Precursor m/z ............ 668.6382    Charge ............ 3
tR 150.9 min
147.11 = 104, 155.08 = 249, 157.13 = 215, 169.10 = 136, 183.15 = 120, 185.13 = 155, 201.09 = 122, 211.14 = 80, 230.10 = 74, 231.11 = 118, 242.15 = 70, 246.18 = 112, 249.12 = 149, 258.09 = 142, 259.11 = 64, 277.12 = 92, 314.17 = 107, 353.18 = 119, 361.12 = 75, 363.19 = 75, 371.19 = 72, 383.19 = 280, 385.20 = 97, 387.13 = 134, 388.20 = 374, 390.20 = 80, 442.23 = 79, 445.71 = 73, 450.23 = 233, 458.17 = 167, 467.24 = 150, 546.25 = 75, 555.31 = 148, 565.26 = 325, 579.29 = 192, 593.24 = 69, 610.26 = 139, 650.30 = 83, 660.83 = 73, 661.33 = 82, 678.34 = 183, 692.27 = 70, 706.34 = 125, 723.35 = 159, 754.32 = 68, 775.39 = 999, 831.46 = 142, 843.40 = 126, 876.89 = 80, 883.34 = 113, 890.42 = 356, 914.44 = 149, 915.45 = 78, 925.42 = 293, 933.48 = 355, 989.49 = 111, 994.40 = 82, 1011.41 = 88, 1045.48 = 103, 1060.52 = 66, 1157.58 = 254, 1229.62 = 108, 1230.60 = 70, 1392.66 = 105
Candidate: GPPC(+57.02)EAYALMAHAMEEVK
Probability correct: 99%
Mods: carbamidomethylation on C4
Chemical formula: C86H134N22O27S3
Bonds covered: 9 of 17
Protein: KH domain-containing, RNA-binding, signal transduction-associated protein 1 (KHDRBS1, Q07666)
Residues: 235-252
Species: Homo sapiens
Stretches of unproven order: G1-P2, C4-A6, Y7-L9, A13-E16
Peak labels: {"925.42": "y16++", "155.08": "b2", "723.35": "y13-H2O++", "914.44": "y8", "843.40": "y7", "706.34": "y6", "246.18": "y2", "1392.66": "y12", "147.11": "y1", "1045.48": "y9", "876.89": "y15++"}

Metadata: The sample comes from Homo sapiens. Nuclear extracts incubated with immobilised DNA baits; on-bead digestion, direct dimethyl labeling (forward/reverse swap) or label-free; nuclear proteomes by FASP with SAX fractionation and UPS2 spike-in; Q Exactive LC-MS/MS. Sample details: strain: K562; treatment: none (nuclear proteome); extract: nuclear extract, FASP digest; method: label-free, SAX fractionation; fraction: SAX pH 3. Precursors were fragmented using HCD.